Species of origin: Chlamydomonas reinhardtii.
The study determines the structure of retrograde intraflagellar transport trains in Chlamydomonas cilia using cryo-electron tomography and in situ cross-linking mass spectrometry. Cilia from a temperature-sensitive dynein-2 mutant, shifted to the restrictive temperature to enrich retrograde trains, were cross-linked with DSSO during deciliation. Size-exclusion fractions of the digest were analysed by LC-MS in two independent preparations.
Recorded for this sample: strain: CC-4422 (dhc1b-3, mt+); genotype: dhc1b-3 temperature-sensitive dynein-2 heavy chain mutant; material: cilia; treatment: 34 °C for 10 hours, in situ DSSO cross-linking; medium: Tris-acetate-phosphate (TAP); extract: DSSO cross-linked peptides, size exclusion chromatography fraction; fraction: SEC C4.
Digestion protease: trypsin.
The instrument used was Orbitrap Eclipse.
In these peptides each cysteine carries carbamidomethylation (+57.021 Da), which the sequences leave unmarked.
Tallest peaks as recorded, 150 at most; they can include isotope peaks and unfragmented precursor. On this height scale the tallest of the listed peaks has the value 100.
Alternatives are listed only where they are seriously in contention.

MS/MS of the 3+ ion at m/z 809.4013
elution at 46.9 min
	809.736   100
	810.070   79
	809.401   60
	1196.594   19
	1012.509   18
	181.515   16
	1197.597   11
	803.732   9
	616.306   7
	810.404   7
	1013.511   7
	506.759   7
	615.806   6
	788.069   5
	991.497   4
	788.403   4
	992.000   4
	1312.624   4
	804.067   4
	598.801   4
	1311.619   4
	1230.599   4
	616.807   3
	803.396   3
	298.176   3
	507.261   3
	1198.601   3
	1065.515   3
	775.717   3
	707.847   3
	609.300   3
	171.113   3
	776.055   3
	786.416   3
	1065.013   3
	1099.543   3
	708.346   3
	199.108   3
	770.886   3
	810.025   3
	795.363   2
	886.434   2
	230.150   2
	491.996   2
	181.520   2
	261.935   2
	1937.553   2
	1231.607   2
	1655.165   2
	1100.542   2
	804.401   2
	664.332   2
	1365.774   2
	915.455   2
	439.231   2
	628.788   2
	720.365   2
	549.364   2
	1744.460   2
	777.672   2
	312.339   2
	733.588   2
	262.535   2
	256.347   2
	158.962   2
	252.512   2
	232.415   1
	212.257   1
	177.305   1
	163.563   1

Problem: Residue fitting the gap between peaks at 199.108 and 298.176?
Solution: Gap of 99.068 observed, consistent with residue mass 99.068 for valine (V).

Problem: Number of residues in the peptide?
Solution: 21 residues in total.

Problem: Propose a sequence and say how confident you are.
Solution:
1) TPVM[+15.9949]AQLETKDPSPESFIYTR (99%)

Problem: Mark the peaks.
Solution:
y3 +YTR 439.23
y6 +SFI 786.42
y7 +E 915.46
y8 +P 1012.51
y8²⁺ 506.76
y9 +S 1099.54
y10 +P 1196.59
y10²⁺ 598.80
y11 +D 1311.62
y12²⁺ +K 720.37
y13²⁺ +T 770.89
y17²⁺ 991.50
y18²⁺ +M[+15.9949] 1065.01
y20³⁺ +PV 775.72
b2 +TP 199.11
b3 +V 298.18
b8 886.43
b11 +TKD 1230.60
b11²⁺ 615.81
b12²⁺ +P 664.33
b13²⁺ +S 707.85
a2 171.11
prec-CH4SO³⁺ 788.07
prec-H2O³⁺ 803.40
prec-NH3³⁺ 803.73
prec³⁺ 809.40
int(TK) 230.15
y8²⁺ M+1 507.26
b11²⁺ M+1 616.31
b11²⁺ M+2 616.81
b13²⁺ M+1 708.35
y20³⁺ M+1 776.06
prec-CH4SO³⁺ M+1 788.40
prec-NH3³⁺ M+1 804.07
prec-NH3³⁺ M+2 804.40
prec³⁺ M+1 809.74
prec³⁺ M+2 810.07
prec³⁺ M+3 810.40
y17²⁺ M+1 992.00
y8 M+1 1013.51
y18²⁺ M+1 1065.52
y9 M+1 1100.54
y10 M+1 1197.60
y10 M+2 1198.60
b11 M+1 1231.61
y11 M+1 1312.62